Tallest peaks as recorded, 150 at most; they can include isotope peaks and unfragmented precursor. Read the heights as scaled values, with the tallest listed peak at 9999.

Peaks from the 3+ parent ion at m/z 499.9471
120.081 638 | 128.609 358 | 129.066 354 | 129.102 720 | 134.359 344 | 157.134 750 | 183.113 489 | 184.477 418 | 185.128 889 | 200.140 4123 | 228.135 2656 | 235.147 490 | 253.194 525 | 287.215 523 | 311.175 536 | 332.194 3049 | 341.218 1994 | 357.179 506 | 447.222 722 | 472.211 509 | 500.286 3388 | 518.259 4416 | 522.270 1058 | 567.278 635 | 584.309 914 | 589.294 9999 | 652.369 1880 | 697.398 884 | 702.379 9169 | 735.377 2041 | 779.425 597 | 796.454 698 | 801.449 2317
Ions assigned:
y3	332.194
y4	447.222
y5	518.259
y6	589.294
y7	702.379
y8	801.449
b2	228.135
b3	341.218
b6	584.309
b7	697.398
b8	796.454
y1-H2O	129.102
b6-NH3	567.278
b8-NH3	779.425
a2	200.140
internal-IA-CO	157.134
internal-IA	185.128
internal-IAN[+0.9840]G	357.179
Interpretation: NLIAN[+0.9840]GLVLAADGQK 90%
Chemical formula: C65H112N18O22
Theoretical neutral mass: 1496.8199 Da
Matched intensity: 77%
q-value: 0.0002
Order not shown by the fragments: N1-L2, A4-G6, G13-K15

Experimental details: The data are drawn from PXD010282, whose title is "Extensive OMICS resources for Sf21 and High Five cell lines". The study covers Spodoptera frugiperda and Trichoplusia ni. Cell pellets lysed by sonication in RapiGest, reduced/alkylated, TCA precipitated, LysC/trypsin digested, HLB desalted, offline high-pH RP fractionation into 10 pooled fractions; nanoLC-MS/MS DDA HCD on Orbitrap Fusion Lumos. Digestion protease: trypsin. Fragment m/z values are singly charged equivalents where a charge could be assigned, and as recorded otherwise.